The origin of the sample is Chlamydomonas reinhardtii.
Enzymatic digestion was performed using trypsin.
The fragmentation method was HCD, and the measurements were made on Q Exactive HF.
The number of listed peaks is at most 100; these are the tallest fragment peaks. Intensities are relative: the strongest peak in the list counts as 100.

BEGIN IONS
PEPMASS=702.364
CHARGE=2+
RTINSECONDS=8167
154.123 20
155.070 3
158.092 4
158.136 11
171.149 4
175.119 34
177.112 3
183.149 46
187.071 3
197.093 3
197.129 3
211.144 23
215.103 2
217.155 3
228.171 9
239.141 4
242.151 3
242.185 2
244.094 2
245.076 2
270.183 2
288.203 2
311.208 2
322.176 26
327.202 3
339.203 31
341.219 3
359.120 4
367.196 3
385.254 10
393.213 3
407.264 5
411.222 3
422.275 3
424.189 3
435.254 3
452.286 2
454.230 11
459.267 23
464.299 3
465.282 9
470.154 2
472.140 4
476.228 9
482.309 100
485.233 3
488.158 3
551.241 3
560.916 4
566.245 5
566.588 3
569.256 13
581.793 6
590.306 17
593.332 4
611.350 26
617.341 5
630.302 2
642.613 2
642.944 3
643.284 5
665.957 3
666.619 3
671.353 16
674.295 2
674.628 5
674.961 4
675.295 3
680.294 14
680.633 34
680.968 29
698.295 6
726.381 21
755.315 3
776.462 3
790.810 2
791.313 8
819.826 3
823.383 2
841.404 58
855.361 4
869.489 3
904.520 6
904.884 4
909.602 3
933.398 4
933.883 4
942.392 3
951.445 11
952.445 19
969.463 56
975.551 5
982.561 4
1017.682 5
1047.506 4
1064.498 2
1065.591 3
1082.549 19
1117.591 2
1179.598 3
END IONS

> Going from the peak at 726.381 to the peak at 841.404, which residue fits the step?
The peaks are 115.023 apart, matching aspartate (D) with residue mass 115.027.

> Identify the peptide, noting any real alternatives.
(pyro)-QLPLQDDEPPLR
Chance of being right: 99%
Also possible: n/a

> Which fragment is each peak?
175.119: y1, 288.203: y2, 385.254: y3, 482.309: y4, 611.350: y5, 726.381: y6, 841.404: y7, 969.463: y8, 485.233: y8++, 1082.549: y9, 1179.598: y10, 590.306: y10++, 322.176: b3, 435.254: b4, 158.092: y1-NH3, 464.299: y4-H2O, 465.282: y4-NH3, 951.445: y8-H2O, 952.445: y8-NH3, 476.228: y8-H2O++, 581.793: y10-NH3++, 197.129: a2, 407.264: a4, 183.149: LP-CO internal, 211.144: LP internal, 242.151: LQ internal, 244.094: QD internal, 245.076: DE internal, 339.203: PLQ internal, 359.120: QDD internal, 452.286: LPLQ internal, 454.230: PLQD internal, 488.158: QDDE internal, 569.256: PLQDD internal, 698.295: PLQDDE internal

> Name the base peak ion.
m/z 482.309 corresponds to y4, i.e. the last 4 residues (PPLR), charge 1+.

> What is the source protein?
Uncharacterized protein (CHLRE_02g093350v5, A0A2K3E1E9), residues 357 to 368.